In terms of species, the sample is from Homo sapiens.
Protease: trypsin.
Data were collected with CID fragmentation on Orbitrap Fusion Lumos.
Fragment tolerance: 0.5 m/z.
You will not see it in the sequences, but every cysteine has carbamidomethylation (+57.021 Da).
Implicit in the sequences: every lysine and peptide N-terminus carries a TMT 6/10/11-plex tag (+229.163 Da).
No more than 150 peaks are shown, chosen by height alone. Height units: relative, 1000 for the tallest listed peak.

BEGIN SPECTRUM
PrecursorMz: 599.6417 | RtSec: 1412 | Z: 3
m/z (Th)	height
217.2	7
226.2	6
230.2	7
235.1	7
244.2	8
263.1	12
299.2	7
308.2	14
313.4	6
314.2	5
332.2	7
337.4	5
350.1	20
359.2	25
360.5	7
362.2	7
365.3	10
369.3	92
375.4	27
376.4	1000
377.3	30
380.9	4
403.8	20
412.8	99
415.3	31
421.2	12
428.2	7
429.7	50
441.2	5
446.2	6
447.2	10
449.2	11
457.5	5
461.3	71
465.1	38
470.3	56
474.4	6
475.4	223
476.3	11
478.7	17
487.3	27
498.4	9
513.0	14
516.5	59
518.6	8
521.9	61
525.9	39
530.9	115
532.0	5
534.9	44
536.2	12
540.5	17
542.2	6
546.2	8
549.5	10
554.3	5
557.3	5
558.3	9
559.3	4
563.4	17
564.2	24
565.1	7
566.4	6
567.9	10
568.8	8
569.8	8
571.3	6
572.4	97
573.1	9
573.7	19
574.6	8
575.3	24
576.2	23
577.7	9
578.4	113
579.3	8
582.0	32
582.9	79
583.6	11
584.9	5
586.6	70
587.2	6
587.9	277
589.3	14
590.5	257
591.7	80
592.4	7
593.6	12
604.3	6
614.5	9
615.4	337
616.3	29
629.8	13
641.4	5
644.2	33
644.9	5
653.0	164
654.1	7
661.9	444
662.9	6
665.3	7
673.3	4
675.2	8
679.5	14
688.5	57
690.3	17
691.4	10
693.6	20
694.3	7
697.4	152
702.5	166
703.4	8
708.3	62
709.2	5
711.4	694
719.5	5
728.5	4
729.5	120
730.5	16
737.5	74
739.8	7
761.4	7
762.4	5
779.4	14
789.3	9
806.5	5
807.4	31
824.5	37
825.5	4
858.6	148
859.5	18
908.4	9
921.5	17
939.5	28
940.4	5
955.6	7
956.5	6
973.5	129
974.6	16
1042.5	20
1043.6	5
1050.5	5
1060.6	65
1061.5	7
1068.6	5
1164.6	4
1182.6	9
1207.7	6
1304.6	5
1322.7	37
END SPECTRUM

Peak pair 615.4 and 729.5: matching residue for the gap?
Here the gap is 114.1, a match for asparagine (N) with its residue mass of 114.0.

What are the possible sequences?
GQTVNEDSM[Oxidation]DVK
Estimated confidence: 0.99

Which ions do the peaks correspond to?
y1 at 376.4, b11 2+ at 711.4, b10 2+ at 661.9, b4 at 615.4, y3 at 590.5, y2 at 475.4, b11-H2O 2+ at 702.5, b10-H2O 2+ at 653.0, b6 at 858.6, b7 at 973.5, b5 at 729.5, b8 2+ at 530.9, y5 2+ at 412.8, y3-H2O at 572.4, y4 2+ at 369.3, y8-H2O 2+ at 582.9, y4 at 737.5, y6-H2O 2+ at 461.3, b8 at 1060.6, b8-H2O 2+ at 521.9, y6 2+ at 470.3, b6 2+ at 429.7, y7 2+ at 534.9, y7-H2O 2+ at 525.9, b10 at 1322.7, y5 at 824.5, b2 at 415.3, y5-NH3 at 807.4, y1 iso1 at 377.3, b4 iso1 at 616.3, y6 at 939.5, b7 2+ at 487.3, y1-NH3 at 359.2, b6 iso1 at 859.5, b5 iso1 at 730.5, b7 iso1 at 974.6, y2 iso1 at 476.3, b8 iso1 at 1061.5, y6 iso1 at 940.4, y5 iso1 at 825.5

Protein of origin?
Sex comb on midleg-like protein 2 (SCML2, Q9UQR0), residues 2 to 13.

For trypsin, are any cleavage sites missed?
None.

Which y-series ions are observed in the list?
y1, y2, y3, y4, y5, y6 and y7.